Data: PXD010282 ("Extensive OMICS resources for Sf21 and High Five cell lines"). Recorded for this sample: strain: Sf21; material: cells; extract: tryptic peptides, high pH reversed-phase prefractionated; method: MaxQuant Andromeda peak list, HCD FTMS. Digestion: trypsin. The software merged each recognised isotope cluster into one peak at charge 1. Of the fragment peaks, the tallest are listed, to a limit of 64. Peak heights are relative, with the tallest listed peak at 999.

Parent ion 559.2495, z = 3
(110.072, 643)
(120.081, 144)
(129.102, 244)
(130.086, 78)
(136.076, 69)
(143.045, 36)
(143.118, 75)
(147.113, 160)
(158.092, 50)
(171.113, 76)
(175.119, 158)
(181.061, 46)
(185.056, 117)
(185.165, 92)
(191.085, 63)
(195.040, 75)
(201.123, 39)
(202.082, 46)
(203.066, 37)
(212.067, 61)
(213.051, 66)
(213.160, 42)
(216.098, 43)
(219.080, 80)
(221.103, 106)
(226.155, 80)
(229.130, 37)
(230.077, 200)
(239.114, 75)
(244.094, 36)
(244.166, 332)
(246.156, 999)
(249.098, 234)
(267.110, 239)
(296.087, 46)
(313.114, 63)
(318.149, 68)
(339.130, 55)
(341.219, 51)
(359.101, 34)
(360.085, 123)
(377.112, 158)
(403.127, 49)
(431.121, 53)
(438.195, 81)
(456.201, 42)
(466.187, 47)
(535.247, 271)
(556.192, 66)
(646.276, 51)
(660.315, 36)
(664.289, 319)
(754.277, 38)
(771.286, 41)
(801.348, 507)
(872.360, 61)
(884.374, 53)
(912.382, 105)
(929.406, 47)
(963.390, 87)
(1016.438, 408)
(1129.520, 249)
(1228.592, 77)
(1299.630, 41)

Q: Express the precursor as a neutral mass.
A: 1674.727 Da, calculated as (m/z − 1.00728) × 3.

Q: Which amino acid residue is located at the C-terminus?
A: Arginine (R)

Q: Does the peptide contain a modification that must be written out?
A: Yes, it is modified: oxidation on M3.

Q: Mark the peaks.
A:
imm. H 110.072
int. AV-CO 143.118
y1-NH3 158.092
int. AV 171.113
y1 175.119
int. SD-H2O 185.056
int. VI-CO 185.165
int. M[Oxidation]A-CO 191.085
int. IS 201.123
a2 202.082
int. SD 203.066
b2-H2O 212.067
b2-NH3 213.051
int. VI 213.160
y4-NH3^2 216.098
int. M[Oxidation]A 219.080
y2-NH3 229.130
b2 230.077
int. HE-CO 239.114
y2 246.156
int. HE-H2O 249.098
int. HE 267.110
b3-CH4SO 313.114
int. M[Oxidation]AV 318.149
b3-H2O 359.101
b3-NH3 360.085
b3 377.112
b4-NH3 431.121
y8-H2O^2 456.201
y5 535.247
y6-H2O 646.276
y6 664.289
y7 801.348
y8-NH3 912.382
y8 929.406
y9 1016.438
y10 1129.520
y11 1228.592
y12 1299.630

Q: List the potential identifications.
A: DNM[Oxidation]AVISQHESSDAR 99%

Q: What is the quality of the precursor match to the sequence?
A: A theoretical m/z of 559.2495 puts the error at -0.1 ppm.

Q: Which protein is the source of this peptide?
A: Titin isoform X2 (LOC118265809, A0A9R0EWM4, Spodoptera frugiperda), residues 4125 to 4139 (not unique: other genes encoding it, 1).

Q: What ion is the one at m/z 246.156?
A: The peak at m/z 246.156 is y2: the last 2 residues (AR), charge 1+.

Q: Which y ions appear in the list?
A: y1, y2, y5, y6, y7, y8, y9, y10, y11 and y12.